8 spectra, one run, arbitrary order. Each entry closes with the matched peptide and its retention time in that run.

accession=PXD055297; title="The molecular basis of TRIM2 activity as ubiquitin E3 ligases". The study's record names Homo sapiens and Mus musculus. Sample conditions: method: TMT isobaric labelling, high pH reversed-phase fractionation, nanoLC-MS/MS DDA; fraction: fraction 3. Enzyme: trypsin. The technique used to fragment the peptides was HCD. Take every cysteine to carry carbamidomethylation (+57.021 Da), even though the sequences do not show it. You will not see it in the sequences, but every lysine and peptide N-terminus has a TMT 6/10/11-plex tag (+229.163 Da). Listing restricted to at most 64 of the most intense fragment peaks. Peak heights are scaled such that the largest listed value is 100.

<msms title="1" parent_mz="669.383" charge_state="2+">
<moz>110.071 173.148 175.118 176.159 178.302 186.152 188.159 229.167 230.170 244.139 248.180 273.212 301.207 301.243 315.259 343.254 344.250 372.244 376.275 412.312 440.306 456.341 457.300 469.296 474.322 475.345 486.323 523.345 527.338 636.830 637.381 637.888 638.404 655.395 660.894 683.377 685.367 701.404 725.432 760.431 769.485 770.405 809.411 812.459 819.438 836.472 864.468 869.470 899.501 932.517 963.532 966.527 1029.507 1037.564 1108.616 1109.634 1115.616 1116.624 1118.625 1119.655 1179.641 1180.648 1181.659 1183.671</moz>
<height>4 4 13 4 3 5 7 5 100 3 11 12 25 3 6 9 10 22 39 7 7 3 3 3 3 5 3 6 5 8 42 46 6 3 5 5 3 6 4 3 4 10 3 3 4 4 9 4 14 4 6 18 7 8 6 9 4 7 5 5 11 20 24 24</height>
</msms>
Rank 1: AAPVSCFK (90%)
Labelled peaks:
y1+	376.275
y2+	523.345
y3+	683.377
y4+	770.405
y5+	869.470
y6+	966.527
y7+	1037.564
b1+	301.207
b2+	372.244
b3+	469.296
b5+	655.395
b5-H2O+	637.381
a1+	273.212
a2+	344.250
tag ion	230.170
Elution time: 45.9 minutes

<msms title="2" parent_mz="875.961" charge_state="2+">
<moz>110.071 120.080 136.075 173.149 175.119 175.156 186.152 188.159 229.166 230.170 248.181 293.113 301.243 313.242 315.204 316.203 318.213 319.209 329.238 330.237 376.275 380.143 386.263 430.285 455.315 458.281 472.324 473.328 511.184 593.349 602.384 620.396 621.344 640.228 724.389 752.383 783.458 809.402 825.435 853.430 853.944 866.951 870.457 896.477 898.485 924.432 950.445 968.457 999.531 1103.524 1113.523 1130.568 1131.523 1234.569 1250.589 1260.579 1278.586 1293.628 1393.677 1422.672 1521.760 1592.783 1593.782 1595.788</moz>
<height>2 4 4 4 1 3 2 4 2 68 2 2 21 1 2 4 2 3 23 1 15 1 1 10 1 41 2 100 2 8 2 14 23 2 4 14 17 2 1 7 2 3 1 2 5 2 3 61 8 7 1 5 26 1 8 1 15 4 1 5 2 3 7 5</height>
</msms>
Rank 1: VEYMTDYFPK (99%)
Labelled peaks:
y1+	376.275
y2+	473.328
y3+	620.396
y4+	783.458
y5+	898.485
y6+	999.531
y7+	1130.568
y8+	1293.628
y9+	1422.672
b1+	329.238
b2+	458.281
b3+	621.344
b4+	752.383
b5+	853.430
b6+	968.457
b7+	1131.523
b8+	1278.586
y2-H2O+	455.315
y3-H2O+	602.384
b6-H2O+	950.445
b8-H2O+	1260.579
a1+	301.243
a2+	430.285
a3+	593.349
a4+	724.389
a5+	825.435
a7+	1103.524
a8+	1250.589
precursor-H2O++	866.951
int(EY)	293.113
int(TDY)	380.143
int(YMTD)	511.184
immonium F	120.080
immonium Y	136.075
tag ion	230.170
Elution time: 78.2 minutes

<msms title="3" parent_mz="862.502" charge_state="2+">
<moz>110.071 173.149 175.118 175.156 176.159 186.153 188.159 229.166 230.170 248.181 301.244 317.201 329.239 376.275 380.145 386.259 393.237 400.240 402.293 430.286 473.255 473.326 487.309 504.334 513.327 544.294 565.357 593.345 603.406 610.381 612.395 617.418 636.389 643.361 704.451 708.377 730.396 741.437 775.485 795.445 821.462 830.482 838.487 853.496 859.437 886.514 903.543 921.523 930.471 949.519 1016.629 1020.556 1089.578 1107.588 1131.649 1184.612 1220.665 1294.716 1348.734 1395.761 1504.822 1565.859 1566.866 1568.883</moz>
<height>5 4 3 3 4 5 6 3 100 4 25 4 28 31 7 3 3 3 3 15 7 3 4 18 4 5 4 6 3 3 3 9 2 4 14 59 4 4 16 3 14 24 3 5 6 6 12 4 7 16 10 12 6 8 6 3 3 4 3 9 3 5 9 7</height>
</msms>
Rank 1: VTYDIQASLQK (99%)
Labelled peaks:
y1+	376.275
y2+	504.334
y3+	617.418
y4+	704.451
y5+	775.485
y6+	903.543
y7+	1016.629
y8+	1131.649
y9+	1294.716
y10+	1395.761
b1+	329.239
b2+	430.286
b3+	593.345
b4+	708.377
b5+	821.462
b6+	949.519
b7+	1020.556
b8+	1107.588
b9+	1220.665
b10+	1348.734
y2-NH3+	487.309
y6-NH3+	886.514
b8-H2O+	1089.578
a1+	301.244
a2+	402.293
a3+	565.357
a6+	921.523
precursor-H2O++	853.496
int(TYD)	380.145
tag ion	230.170
Elution time: 65.3 minutes

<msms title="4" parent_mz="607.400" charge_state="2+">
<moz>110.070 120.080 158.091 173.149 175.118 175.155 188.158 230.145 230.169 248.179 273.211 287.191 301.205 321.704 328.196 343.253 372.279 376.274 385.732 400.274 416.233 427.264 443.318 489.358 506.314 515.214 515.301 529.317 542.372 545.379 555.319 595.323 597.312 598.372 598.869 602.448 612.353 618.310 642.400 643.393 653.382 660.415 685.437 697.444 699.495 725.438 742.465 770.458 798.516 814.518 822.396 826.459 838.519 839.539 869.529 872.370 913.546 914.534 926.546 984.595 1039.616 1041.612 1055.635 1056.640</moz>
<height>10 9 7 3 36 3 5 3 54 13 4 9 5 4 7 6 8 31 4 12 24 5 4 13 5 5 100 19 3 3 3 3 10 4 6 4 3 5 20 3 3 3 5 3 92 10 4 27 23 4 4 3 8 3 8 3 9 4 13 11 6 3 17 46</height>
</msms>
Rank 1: GLDPLLK (99%)
Labelled peaks:
y1+	376.274
y2+	489.358
y4+	699.495
y5+	814.518
b1+	287.191
b2+	400.274
b3+	515.301
b4+	612.353
b5+	725.438
b6+	838.519
a2+	372.279
a5+	697.444
tag ion	230.169
Elution time: 66.4 minutes

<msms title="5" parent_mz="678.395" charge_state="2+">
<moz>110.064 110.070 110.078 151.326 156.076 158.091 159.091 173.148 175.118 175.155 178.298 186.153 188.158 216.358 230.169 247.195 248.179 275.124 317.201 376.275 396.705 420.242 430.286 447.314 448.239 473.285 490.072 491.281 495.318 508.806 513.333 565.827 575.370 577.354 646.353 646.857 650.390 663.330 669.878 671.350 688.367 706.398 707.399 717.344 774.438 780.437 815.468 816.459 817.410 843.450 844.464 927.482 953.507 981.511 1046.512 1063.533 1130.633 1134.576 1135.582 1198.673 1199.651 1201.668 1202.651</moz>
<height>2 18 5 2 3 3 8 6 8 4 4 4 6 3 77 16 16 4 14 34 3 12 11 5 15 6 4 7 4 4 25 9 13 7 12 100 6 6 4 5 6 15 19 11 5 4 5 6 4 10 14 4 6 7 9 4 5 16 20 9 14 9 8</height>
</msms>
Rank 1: SLFEHHK (98%)
Labelled peaks:
y1+	376.275
y2+	513.333
y3+	650.390
b1+	317.201
b2+	430.286
b3+	577.354
b4+	706.398
b5+	843.450
precursor-NH3++	669.878
immonium H	110.070
tag ion	230.169
Elution time: 28.5 minutes

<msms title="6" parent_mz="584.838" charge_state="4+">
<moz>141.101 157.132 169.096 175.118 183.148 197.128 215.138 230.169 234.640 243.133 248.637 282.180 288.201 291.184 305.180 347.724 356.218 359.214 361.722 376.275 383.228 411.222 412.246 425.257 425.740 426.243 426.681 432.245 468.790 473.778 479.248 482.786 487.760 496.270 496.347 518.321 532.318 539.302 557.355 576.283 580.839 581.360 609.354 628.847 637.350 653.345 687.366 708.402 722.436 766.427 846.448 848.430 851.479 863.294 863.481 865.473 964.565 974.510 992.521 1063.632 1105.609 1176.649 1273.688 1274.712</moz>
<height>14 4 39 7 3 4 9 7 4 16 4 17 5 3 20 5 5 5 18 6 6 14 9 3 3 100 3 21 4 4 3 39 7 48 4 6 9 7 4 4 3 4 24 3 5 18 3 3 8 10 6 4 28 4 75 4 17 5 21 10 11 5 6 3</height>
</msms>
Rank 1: EHILELVPAIEPLNNHIR (99%)
Labelled peaks:
y1+	175.118
y2+	288.201
y3+	425.257
y4+	539.302
y5+	653.345
y6+	766.427
y7+	863.481
y7++	432.245
y8+	992.521
y9+	1105.609
y10+	1176.649
y11+	1273.688
y11++	637.350
b1+	359.214
b2+	496.270
b2++	248.637
b3+	609.354
b3++	305.180
b4+	722.436
b4++	361.722
b5+	851.479
b5++	426.243
b6+	964.565
b6++	482.786
b7+	1063.632
b7++	532.318
b8++	580.839
y7-NH3+	846.448
y8-H2O+	974.510
y8-H2O++	487.760
y11-NH3++	628.847
b6-H2O++	473.778
a3+	581.360
int(PA-CO)	141.101
int(PA)	169.096
int(VP)	197.128
int(LE-CO)	215.138
int(LE)	243.133
int(PAI)	282.180
int(ILE)	356.218
int(PAIE)	411.222
int(PLNNH)	576.283
tag ion	230.169
Elution time: 80.3 minutes

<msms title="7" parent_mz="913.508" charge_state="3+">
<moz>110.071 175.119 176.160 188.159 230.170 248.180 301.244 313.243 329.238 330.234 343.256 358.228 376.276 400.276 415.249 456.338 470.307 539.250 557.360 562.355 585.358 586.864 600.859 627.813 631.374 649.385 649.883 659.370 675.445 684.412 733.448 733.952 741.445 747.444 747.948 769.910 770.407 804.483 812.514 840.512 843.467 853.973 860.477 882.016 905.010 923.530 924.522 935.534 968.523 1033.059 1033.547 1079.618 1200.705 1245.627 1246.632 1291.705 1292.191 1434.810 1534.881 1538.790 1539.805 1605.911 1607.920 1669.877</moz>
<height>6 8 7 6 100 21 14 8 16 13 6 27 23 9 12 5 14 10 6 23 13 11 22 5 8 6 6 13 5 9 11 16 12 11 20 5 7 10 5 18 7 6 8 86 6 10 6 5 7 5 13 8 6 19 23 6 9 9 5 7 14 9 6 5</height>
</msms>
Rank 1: QGPFPSKPPVPDNDEIWK (99%)
Labelled peaks:
y1+	376.276
y2+	562.355
y3+	675.445
y4+	804.483
y6+	1033.547
y8+	1245.627
y11+	1538.790
y11++	769.910
b1+	358.228
b2+	415.249
b4+	659.370
b6+	843.467
b7+	1200.705
b7++	600.859
b8++	649.385
b10++	747.444
a1+	330.234
a4+	631.374
tag ion	230.170
b8++ isotope	649.883
y11++ isotope	770.407
y8+ isotope	1246.632
Elution time: 71.2 minutes

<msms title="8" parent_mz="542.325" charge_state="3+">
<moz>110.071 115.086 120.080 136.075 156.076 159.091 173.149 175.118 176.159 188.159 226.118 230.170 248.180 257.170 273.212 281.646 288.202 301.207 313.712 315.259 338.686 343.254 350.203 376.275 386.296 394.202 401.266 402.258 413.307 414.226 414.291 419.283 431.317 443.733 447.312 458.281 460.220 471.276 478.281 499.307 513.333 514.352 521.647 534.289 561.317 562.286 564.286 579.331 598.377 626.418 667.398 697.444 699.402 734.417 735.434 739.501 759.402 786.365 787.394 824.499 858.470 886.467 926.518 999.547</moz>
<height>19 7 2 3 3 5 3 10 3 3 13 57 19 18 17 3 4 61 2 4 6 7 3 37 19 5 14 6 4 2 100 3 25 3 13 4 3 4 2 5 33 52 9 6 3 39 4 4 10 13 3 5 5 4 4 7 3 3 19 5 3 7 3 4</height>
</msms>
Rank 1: ATCPQVLIHK (99%)
Labelled peaks:
y1+	376.275
y2+	513.333
y2++	257.170
y3+	626.418
y3++	313.712
y4+	739.501
b1+	301.207
b2+	402.258
b3+	562.286
b5+	787.394
b6+	886.467
b7+	999.547
a1+	273.212
a3+	534.289
a5+	759.402
a6+	858.470
immonium H	110.071
tag ion	230.170
Elution time: 45.9 minutes